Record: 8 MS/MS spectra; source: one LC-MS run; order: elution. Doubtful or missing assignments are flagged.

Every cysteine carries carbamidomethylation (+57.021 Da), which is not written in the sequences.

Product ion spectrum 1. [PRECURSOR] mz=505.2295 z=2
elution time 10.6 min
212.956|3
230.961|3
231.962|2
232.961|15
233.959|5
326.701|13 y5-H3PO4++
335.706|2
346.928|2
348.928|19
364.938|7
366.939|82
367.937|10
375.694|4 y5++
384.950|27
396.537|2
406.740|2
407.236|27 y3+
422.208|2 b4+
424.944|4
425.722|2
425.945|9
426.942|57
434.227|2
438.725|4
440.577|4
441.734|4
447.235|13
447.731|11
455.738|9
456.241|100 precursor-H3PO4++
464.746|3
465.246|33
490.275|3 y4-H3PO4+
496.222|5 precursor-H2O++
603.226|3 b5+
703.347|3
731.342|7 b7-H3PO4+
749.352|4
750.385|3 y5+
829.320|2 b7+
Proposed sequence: GSDR(+6)T(ph)PER(+6)
P(correct): 0.98
Formula: C23[13C]12H61N14O18P | Calculated monoisotopic mass: 1008.4428 Da | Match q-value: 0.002 | Order not fixed by the main ion series: G1-D3, P6-E7

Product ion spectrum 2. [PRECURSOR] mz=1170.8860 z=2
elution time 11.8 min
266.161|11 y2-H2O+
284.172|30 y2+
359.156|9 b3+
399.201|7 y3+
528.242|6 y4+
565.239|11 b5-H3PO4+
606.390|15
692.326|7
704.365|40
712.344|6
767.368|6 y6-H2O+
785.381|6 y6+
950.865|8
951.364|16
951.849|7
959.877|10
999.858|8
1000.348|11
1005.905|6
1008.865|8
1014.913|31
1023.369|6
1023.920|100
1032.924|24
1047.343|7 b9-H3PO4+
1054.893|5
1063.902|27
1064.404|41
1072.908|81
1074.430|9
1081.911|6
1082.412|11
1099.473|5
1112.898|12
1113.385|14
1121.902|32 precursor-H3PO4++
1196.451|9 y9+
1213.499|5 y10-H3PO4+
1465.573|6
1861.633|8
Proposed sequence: KDDS(ph)HS(ph)AEDS(ph)EDEKEDHK
P(correct): 0.95
Formula: C82H128N25O49P3 | Calculated monoisotopic mass: 2339.7506 Da | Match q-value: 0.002 | Order not fixed by the main ion series: K1-D3, S4-D9, S10-D12, E13-K14, H17-K18

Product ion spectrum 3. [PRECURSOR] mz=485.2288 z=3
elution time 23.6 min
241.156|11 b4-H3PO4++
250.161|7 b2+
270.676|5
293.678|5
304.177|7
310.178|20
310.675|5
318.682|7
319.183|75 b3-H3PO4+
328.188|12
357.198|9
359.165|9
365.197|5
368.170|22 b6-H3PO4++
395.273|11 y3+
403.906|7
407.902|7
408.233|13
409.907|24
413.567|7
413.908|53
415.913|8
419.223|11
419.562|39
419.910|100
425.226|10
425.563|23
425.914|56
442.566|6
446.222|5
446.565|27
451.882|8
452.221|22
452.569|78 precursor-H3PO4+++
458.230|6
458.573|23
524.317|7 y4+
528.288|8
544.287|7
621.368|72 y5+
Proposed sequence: R(+6)SS(ph)R(+6)SS(ph)PELTR(+6)
P(correct): 0.55
Also possible: R(+6)S(ph)SR(+6)SS(ph)PELTR(+6) (0.15); R(+6)SS(ph)R(+6)S(ph)SPELTR(+6) (0.15); R(+6)SSR(+6)S(ph)S(ph)PELTR(+6) (0.10)
The peaks do not settle the modification site.

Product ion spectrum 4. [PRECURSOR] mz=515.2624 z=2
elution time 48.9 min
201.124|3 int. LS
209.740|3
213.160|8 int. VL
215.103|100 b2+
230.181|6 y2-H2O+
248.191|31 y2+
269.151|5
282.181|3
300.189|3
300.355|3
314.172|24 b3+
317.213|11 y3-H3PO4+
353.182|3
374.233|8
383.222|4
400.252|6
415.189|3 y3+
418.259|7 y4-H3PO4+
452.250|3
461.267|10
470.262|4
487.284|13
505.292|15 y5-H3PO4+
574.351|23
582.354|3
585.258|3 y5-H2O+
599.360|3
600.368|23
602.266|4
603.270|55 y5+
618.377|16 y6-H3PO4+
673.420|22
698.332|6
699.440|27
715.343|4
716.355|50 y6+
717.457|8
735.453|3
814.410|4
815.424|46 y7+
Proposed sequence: DVVLSTS(ph)PK(+4)
P(correct): 0.99
Formula: C41H69[2H]4N10O18P | Calculated monoisotopic mass: 1028.5093 Da | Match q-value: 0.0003 | Order not fixed by the main ion series: D1-V2, S5-T6, P8-K9

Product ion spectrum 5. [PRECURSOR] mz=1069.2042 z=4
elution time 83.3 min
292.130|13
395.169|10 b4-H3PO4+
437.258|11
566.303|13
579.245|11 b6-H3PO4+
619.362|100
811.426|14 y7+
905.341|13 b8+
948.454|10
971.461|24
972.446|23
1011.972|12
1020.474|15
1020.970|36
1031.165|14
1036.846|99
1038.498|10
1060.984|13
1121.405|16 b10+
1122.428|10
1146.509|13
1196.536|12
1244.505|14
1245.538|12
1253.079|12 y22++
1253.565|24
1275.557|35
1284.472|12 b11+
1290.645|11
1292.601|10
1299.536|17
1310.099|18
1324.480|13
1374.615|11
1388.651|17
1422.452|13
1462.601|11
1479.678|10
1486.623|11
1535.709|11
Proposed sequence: HSTS(ph)PSLDSEYNEELNEDDSQSDEK(+4)DQDAIETDAMIK(+4)
P(correct): 0.35
Also possible: HS(ph)TSPSLDSEYNEELNEDDSQSDEK(+4)DQDAIETDAMIK(+4) (0.10); HSTSPS(ph)LDSEYNEELNEDDSQSDEK(+4)DQDAIETDAMIK(+4) (0.10)
The peaks do not settle the modification site.

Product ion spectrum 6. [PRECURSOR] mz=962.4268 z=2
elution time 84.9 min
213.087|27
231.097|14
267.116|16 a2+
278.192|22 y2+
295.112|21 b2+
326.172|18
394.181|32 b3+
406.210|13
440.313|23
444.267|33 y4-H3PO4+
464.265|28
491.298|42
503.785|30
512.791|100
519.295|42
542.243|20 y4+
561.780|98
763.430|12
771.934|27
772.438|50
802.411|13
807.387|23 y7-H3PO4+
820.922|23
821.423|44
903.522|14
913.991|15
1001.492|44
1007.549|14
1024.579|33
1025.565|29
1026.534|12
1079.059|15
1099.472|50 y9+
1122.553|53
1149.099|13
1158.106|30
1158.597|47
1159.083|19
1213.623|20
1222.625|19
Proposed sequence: M(ox)FVSSSGLPPS(ph)PVPS(ph)PR(+6)
P(correct): 0.60

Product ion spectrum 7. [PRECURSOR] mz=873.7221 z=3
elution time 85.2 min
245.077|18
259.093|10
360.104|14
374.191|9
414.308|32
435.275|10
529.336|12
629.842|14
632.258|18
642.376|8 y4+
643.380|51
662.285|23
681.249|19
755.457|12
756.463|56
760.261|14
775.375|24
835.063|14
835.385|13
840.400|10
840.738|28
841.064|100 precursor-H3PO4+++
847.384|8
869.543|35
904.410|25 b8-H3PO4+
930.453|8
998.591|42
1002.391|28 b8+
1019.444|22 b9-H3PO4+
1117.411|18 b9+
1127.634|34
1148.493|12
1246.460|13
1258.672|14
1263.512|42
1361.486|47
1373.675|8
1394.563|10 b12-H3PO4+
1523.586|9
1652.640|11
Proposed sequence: ESYIS(ph)DNLDLDM(ox)DQLEK(+4)R(+6)S(ph)R(+6)
P(correct): 0.20
Also possible: ES(ph)YISDNLDLDM(ox)DQLEK(+4)R(+6)S(ph)R(+6) (0.15); RSRRPCACCCPASWPSTPCPR (0.05)

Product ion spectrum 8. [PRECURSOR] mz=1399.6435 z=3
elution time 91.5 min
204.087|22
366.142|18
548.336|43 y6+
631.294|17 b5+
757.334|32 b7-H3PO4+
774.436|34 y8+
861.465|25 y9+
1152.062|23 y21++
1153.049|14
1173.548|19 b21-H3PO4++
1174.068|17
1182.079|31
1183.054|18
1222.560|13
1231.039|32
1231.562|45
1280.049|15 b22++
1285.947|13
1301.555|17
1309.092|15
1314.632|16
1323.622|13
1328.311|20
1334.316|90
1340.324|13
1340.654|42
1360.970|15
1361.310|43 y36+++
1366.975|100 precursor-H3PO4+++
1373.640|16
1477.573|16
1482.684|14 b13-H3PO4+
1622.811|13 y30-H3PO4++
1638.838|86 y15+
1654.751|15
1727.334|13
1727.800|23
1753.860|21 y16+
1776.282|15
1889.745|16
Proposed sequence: DQHHLGS(ph)PSR(+6)LS(ph)VGEQPDVTHDPYEFLQSPEPAASAK(+4)
P(correct): 0.45
Also possible: DQHHLGS(ph)PS(ph)R(+6)LSVGEQPDVTHDPYEFLQSPEPAASAK(+4) (0.40)
The peaks do not settle the modification site.

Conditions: Sampled organism(s): Homo sapiens. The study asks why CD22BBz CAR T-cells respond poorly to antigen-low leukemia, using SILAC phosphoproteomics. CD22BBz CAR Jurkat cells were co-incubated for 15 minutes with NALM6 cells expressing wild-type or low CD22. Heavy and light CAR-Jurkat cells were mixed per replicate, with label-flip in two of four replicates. The sample: strain: Jurkat (CD22BBz CAR clone) co-incubated with NALM6; material: cells; time: 15 min co-incubation; extract: phosphopeptides (TiO2 and Fe-NTA enrichment); fraction: high pH fraction 11. Digested with trypsin. The instrument in this experiment was Q Exactive HF-X; ions were fragmented by HCD.